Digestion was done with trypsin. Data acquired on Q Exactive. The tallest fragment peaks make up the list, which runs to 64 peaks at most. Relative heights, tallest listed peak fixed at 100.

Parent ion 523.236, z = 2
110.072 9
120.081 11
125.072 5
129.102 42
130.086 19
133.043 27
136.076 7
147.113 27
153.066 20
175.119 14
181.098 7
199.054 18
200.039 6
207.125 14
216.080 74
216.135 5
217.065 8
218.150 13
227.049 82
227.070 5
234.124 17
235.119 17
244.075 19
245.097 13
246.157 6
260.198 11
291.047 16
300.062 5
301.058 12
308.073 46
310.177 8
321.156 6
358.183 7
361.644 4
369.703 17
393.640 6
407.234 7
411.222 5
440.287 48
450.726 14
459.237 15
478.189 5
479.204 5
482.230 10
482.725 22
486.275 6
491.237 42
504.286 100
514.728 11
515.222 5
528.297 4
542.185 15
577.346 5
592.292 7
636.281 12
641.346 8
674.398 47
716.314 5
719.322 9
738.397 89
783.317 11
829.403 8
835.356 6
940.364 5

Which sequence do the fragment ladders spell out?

A precursor at m/z 523.236 with charge 2+ means a neutral mass of 1044.457 Da.

y series, C-terminal residue first, counted from water plus a proton (19.018):
y1 147.113: +128.095 = K
y2 260.198: +113.085 = L/I
y3 407.234: +147.036 = M(+15.99)
y4 504.286: +97.052 = P
y5 641.346: +137.060 = H
y6 738.397: +97.051 = P
From the final y ion to the whole peptide (MH+): 307.07 = a gap that fits C(+57.02) + M(+15.99) (order open)

From a start of one proton (1.007), the b ions read from the N-terminal end:
b2 308.073: +307.066 = a gap that fits C(+57.02) + M(+15.99) (order open)
b4 542.185: +234.112 = a gap that fits A + Y, or F + S, or H + P (order open)

Partial sequence: <gap 307.066>PHPM(ox)LK. I and L are not distinguished.

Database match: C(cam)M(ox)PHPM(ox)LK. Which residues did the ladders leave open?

307.066 = C(cam)M(ox) (calculated 307.066)
Calculated mass 1044.455 Da; observed 1044.457 Da.

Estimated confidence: firm, 99%
Assignments: 110.072: Imm-H | 129.102: y1-H2O | 130.086: y1-NH3 | 133.043: a1 | 147.113: y1 | 244.075: b2-CH4SO | 260.198: y2 | 308.073: b2 | 358.183: int(PM(ox)L) | 369.703: y6^2 | 393.640: b6^2 | 407.234: y3 | 440.287: y4-CH4SO | 478.189: b4-CH4SO | 486.275: y4-H2O | 491.237: p-CH4SO^2 | 504.286: y4 | 514.728: p-NH3^2 | 542.185: b4 | 577.346: y5-CH4SO | 592.292: int(PHPM(ox)L) | 641.346: y5 | 674.398: y6-CH4SO | 738.397: y6 | 835.356: b7-CH4SO